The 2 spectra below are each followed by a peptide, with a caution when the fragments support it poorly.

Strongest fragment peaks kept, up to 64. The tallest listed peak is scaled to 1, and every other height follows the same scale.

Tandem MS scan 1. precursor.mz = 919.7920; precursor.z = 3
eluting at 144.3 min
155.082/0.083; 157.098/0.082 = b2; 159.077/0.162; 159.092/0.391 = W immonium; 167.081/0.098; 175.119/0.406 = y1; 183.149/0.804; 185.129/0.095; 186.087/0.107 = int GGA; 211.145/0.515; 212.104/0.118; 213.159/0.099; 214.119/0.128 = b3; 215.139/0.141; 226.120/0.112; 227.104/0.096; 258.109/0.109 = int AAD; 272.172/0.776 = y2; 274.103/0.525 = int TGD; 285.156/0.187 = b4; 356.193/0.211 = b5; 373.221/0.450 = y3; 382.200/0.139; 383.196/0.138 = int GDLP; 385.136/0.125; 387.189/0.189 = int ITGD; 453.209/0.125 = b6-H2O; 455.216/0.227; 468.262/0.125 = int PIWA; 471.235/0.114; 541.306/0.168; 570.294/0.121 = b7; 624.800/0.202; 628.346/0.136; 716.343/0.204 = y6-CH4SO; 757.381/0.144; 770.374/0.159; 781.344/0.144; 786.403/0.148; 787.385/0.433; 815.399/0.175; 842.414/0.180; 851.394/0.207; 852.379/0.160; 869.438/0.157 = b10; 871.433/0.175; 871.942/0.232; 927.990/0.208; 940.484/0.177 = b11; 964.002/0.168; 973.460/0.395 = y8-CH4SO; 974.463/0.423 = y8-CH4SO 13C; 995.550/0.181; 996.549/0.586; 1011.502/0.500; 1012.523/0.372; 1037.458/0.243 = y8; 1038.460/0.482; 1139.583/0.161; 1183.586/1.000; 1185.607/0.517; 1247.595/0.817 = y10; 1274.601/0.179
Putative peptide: VGGAADVDALAAITGDLPIWAM[Oxidation]METPR [60%] / VGGAADVDALAAITGDLPIWAMM[Oxidation]ETPR [35%]
These differ only in where the modification sits.

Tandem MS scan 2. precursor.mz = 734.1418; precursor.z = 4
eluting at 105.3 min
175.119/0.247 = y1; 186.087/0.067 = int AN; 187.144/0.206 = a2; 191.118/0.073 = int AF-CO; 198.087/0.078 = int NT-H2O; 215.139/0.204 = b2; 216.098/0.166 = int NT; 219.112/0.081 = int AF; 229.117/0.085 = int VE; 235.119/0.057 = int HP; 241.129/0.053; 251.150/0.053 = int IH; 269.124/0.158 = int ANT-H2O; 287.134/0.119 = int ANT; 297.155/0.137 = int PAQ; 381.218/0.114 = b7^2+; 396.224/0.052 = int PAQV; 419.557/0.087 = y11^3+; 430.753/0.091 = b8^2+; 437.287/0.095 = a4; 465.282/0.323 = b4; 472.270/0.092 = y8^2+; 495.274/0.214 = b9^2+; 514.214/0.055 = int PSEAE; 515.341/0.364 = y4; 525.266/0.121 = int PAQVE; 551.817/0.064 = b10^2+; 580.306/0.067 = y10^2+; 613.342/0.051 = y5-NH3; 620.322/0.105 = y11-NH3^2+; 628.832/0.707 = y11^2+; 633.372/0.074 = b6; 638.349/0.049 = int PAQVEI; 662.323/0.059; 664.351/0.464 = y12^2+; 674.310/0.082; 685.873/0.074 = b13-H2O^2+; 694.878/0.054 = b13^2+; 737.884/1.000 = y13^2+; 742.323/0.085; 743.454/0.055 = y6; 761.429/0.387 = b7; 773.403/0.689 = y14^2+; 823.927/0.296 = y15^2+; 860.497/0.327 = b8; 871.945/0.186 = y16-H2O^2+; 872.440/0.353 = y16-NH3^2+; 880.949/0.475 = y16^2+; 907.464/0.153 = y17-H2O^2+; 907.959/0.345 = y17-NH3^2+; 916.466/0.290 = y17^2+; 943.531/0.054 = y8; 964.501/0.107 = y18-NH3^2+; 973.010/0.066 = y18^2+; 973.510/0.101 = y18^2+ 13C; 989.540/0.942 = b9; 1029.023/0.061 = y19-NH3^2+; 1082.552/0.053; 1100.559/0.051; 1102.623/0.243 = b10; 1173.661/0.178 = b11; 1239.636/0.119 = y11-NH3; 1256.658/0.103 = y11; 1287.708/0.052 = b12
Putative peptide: TLIHPAQVEIANTAFAPSEAEIDLARR [99%]
Theoretical neutral mass: 2932.5407 Da | Share of listed intensity explained: 97% | Bonds covered: 18 of 26 | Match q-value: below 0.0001 | Residues the ladder does not order: T1-L2, I3-H4, P5-A6, S18-E19, A20-E21, I22-D23, L24-R26

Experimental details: The study's record names Alteromonas macleodii and Ruegeria pomeroyi DSS-3. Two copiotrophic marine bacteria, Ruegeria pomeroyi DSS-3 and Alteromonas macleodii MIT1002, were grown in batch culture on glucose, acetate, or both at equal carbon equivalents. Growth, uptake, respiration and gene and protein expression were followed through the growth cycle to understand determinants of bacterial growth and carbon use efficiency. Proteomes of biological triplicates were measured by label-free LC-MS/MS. Experimental condition: strain: DSS-3; material: cells; medium: acetate. The sample was digested using trypsin. MS/MS acquired on Orbitrap Fusion.